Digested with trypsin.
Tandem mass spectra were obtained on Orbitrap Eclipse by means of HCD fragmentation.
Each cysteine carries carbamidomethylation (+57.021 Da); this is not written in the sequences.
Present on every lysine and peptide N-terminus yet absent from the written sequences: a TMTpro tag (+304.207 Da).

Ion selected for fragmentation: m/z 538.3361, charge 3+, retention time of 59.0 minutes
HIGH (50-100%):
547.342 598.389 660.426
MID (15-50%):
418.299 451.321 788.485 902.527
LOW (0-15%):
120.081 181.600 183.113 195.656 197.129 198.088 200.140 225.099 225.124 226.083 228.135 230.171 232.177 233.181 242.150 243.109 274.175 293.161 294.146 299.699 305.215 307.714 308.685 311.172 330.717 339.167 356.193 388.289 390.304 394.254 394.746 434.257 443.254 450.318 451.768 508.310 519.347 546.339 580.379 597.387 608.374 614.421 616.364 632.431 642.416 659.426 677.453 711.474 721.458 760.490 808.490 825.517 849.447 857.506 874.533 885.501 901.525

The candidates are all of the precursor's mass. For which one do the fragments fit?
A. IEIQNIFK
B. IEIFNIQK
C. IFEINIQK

IEIQNIFK, candidate A. The counts of b and y ions that match are 10 for A, 4 for B and 2 for C.

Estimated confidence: 99%
Peak assignments:
- Imm-F, 120.08
- int NI-28, 200.14
- int NI, 228.14
- int IQ, 242.15
- int QN, 243.11
- y2^2, 299.70
- tag ion, 305.22
- int IQN, 356.19
- a1, 390.30
- b1, 418.30
- y1, 451.32
- a2, 519.35
- b2, 547.34
- y2-18, 580.38
- y2, 598.39
- a3, 632.43
- b3-18, 642.42
- b3, 660.43
- y3, 711.47
- a4, 760.49
- b4, 788.49
- y4-17, 808.49
- y4, 825.52
- a5, 874.53
- b5-17, 885.50
- b5, 902.53